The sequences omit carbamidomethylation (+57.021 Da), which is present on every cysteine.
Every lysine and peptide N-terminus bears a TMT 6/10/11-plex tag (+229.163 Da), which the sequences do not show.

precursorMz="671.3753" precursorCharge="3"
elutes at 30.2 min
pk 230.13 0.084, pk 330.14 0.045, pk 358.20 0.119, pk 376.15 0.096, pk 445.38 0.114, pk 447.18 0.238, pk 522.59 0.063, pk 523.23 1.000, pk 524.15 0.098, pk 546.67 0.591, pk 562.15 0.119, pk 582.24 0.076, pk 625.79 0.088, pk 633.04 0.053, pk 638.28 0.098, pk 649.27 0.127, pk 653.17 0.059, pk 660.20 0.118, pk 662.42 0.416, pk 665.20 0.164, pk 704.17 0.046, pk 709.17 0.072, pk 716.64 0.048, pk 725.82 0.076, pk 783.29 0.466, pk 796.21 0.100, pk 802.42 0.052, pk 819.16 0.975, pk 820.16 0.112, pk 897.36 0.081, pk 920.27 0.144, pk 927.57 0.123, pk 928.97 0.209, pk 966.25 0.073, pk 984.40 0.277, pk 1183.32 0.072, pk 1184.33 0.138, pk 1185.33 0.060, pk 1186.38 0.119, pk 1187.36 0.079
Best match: SKSESDASSLDAK
Match probability: 0.99
Molecular formula: C76[13C]12H149N18[15N]3O31; Explained intensity: 46%; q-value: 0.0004; From protein: Ankyrin-2 (Ank2, Q8C8R3); Position in protein: 3341-3353; Organism: Mus musculus; Neutral mass: 2011.104 Da
Labelled peaks: y1-H2O (358.20), y1 (376.15), y2 (447.18), b6^2 (546.67), y3 (562.15), b7^2 (582.24), b8^2 (625.79), b9-H2O^2 (660.20), precursor-H2O^3 (665.20), b10^2 (725.82), b11^2 (783.29), b12^2 (819.16), y7 (920.27)

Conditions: Material from Mus musculus was analysed. Cleavage enzyme: trypsin. Ions fragmented via CID. Expect fragment mass errors of up to 0.5 m/z.